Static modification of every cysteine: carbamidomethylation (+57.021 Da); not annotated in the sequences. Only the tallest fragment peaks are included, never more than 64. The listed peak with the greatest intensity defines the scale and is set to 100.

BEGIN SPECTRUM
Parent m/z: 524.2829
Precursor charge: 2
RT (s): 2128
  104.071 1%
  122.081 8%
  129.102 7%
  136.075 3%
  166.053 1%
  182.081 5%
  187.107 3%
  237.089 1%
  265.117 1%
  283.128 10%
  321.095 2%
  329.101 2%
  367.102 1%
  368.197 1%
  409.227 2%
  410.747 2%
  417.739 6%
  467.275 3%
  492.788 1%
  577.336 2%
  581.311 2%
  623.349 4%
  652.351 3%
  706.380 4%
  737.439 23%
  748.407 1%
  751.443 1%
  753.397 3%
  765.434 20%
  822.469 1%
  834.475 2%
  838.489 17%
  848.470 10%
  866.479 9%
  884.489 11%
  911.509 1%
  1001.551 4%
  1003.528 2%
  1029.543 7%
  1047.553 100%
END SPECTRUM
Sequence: [-17.0265]-QNAKRAITY
Reliability: 0.99
PTMs: cyclisation to pyroglutamate on the N-terminus | Molecular formula: C46H74N14O14 | Bond coverage: 6 of 8 | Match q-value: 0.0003 | From protein: Something about silencing protein 10 (UTP3, Q9NQZ2) | Location: 405-413 | Residues whose order the peaks leave open: Q1-A3
Annotated peaks:
ion	m/z
imm Y	136.075
y1	182.081
y2-H2O	265.117
y2	283.128
b5	581.311
y5	623.349
b6	652.351
a7	737.439
b7-NH3	748.407
y6	751.443
b7	765.434
a8	838.489
b8-H2O	848.470
b8	866.479
parent	1047.553

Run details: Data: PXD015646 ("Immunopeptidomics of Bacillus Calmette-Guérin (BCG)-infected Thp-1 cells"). Recorded for this sample: organism: Homo sapiens infected with Mycobacterium bovis BCG; strain: THP-1; material: macrophage-like cells (PMA-differentiated); treatment: infection with BCG-GFP; extract: HLA class I-bound peptides (W6/32 immunoprecipitation); fraction: pooled odd HPLC fractions. The peptides were measured without protease digestion. The instrument used was Orbitrap Fusion Lumos.